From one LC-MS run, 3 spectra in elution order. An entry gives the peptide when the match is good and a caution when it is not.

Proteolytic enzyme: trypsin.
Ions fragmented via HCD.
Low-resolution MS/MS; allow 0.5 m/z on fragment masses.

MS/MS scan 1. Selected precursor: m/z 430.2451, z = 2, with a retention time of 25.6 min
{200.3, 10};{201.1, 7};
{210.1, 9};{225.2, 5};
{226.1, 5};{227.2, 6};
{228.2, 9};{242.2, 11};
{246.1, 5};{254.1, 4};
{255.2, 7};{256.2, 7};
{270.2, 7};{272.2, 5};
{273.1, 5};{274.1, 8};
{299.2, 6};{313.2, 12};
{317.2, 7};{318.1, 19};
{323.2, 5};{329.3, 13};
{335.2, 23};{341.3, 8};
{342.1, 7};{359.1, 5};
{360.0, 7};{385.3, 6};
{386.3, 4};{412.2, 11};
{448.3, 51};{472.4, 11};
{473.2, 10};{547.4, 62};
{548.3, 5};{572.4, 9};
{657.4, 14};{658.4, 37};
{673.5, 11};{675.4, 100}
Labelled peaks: 675.4 = y5, 547.4 = y4, 448.3 = y3, 335.2 = y2, 318.1 = y2-NH3, 657.4 = a6 or y5-H2O, 313.2 = b3, 412.2 = b4, 317.2 = y2-H2O, 548.3 = y4 13C
Likeliest peptide: AIQVLC(cam)R, 75%

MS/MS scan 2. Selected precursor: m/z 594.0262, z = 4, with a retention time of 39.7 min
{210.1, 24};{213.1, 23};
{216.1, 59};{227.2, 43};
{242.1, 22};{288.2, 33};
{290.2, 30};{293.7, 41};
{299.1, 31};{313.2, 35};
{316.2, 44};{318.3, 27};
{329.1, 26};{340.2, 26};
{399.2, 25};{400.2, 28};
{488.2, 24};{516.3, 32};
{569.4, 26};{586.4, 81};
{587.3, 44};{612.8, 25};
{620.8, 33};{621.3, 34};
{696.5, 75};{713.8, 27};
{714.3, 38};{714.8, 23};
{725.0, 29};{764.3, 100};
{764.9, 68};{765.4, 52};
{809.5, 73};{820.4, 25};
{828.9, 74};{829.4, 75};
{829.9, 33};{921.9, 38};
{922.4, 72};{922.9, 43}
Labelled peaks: 764.3 = y12²⁺, 586.4 = y5, 828.9 = y13²⁺, 922.4 = y14²⁺, 293.7 = y5²⁺, 714.3 = y11²⁺, 313.2 = b3, 620.8 = y10²⁺, 400.2 = b4, 569.4 = y5-NH3
Likeliest peptide: ALQSMWETWQEMHEPGTRR, 99%
Matched intensity: 32%
Bond coverage: 8 of 18
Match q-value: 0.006

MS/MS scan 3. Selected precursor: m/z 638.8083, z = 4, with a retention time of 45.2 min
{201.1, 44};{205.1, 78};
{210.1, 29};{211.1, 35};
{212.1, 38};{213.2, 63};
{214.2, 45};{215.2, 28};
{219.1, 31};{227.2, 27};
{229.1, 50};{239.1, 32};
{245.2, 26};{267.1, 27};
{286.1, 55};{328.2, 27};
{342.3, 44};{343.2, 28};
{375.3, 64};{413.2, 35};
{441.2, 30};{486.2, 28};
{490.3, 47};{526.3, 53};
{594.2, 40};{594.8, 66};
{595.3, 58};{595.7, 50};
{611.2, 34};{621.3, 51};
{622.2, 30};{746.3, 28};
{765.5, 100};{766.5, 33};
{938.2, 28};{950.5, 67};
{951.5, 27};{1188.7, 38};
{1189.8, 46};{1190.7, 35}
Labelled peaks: 765.5 = y6, 205.1 = b2, 950.5 = y8, 375.3 = y3, 490.3 = y4, 1189.8 = b21²⁺, 766.5 = y6 13C, 938.2 = y16²⁺, 951.5 = y8 13C
Likeliest peptide: FGIDMNTDHTLEEVGKQFDVTR, 85%
Matched intensity: 29%
Bond coverage: 7 of 21
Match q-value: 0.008